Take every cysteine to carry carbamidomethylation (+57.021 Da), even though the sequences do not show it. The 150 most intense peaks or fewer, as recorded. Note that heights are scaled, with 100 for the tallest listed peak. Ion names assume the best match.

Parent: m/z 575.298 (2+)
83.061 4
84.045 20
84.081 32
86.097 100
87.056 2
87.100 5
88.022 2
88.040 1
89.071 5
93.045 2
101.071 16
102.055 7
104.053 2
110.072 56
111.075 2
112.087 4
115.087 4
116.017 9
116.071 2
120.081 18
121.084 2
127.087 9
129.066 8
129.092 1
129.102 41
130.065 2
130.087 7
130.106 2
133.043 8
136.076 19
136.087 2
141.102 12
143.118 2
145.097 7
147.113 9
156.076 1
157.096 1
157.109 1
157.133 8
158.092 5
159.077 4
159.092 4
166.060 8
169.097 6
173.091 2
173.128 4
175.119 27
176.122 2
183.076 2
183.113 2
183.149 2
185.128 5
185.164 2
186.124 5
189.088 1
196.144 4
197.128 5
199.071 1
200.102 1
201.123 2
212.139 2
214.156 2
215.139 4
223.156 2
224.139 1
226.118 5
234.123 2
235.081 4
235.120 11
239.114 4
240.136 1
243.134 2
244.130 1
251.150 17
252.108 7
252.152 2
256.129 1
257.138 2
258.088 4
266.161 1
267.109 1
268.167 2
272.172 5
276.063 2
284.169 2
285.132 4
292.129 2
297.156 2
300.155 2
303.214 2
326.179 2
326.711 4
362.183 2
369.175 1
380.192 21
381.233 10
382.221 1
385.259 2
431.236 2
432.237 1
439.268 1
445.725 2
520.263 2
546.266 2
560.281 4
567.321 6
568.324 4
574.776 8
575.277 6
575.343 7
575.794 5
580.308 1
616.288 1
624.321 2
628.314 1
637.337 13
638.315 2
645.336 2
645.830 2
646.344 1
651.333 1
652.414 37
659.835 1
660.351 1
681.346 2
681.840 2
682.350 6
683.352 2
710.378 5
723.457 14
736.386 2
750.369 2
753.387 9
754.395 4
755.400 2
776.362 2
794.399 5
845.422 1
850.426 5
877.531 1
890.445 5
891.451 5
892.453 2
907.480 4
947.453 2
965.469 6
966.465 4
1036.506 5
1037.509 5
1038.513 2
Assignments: 84.045 = E-H2O immonium; 86.097 = L/I immonium; 87.056 = N immonium; 87.100 = L/I immonium isotope; 88.040 = D immonium; 102.055 = E immonium; 112.087 = R-NH3 immonium; 136.076 = Y immonium; 157.109 = y1-H2O; 157.133 = a2; 158.092 = y1-NH3; 175.119 = y1; 176.122 = y1 isotope; 185.128 = b2; 300.155 = b3; 580.308 = y4; 637.337 = y5; 794.399 = b8-H2O; 947.453 = y8-H2O; 965.469 = y8; 966.465 = y8 isotope; 1036.506 = y9; 1037.509 = y9 isotope; 1038.513 = y9 2nd isotope
Candidate: IADNVGEIYR
P(correct): 0.99
PTMs: none; Molecular formula: C50H80N14O17; Theoretical neutral mass: 1148.5826 Da; Explained intensity: 28%; Cleavages seen: 6 of 9; From protein: Uncharacterized protein (DPMN_029311, A0A9D4RH05); Species: Dreissena polymorpha; Residues the ladder does not order: N4-V5, E7-Y9

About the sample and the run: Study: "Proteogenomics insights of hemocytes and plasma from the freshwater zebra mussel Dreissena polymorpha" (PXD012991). Sample organism: Dreissena polymorpha. Proteogenomic study of zebra mussel hemolymph combining RNA-seq-derived protein databases with shotgun proteomics to discover immune proteins in hemocytes and plasma. Four hemolymph-derived protein samples were analysed. Protein cleavage by trypsin. The instrument used was Q Exactive.